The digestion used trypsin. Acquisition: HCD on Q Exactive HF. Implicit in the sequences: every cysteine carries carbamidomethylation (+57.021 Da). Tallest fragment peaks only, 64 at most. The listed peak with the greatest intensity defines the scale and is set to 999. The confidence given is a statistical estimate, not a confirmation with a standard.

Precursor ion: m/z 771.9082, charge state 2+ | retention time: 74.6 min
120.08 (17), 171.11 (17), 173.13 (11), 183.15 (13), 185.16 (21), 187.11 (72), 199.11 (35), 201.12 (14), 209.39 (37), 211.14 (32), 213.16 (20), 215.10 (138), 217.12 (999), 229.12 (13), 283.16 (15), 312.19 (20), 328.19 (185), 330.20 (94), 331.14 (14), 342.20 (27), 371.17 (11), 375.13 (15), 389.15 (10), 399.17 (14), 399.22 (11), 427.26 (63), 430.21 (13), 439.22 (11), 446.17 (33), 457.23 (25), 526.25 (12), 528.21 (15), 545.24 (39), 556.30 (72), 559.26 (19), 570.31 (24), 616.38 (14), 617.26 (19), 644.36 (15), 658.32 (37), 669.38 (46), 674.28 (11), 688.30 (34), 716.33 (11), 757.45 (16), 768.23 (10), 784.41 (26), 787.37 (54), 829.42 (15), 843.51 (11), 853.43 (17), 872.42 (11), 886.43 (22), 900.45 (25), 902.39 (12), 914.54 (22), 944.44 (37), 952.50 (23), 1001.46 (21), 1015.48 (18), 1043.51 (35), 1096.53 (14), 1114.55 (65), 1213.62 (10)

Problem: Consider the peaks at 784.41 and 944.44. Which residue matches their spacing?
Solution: Subtraction gives 160.03, which matches the residue mass of cysteine (C) with carbamidomethylation (160.03).

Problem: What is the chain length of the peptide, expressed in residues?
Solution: It has 14 residues.

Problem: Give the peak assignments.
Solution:
ion	m/z
internal VA	171.11
internal LP-CO	183.15
internal VL-CO	185.16
a2	187.11
y2-H2O	199.11
internal VE-CO	201.12
internal LP	211.14
internal VL	213.16
b2	215.10
y2	217.12
internal VE	229.12
y3-H2O	312.19
b3	328.19
y3	330.20
internal CVA	331.14
internal LVE	342.20
internal DCV	375.13
internal IDC	389.15
b4	427.26
internal CVAV	430.21
internal DCVA	446.17
internal VEID	457.23
b5	556.30
b6	669.38
b7	784.41
b8	944.44
b9	1043.51
b10-H2O	1096.53
b10	1114.55
b11	1213.62

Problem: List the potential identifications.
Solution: DVLVEIDCVAVLPT [99%]

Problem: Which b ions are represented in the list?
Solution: b2, b3, b4, b5, b6, b7, b8, b9, b10 and b11.

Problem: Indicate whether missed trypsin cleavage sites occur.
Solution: It has none.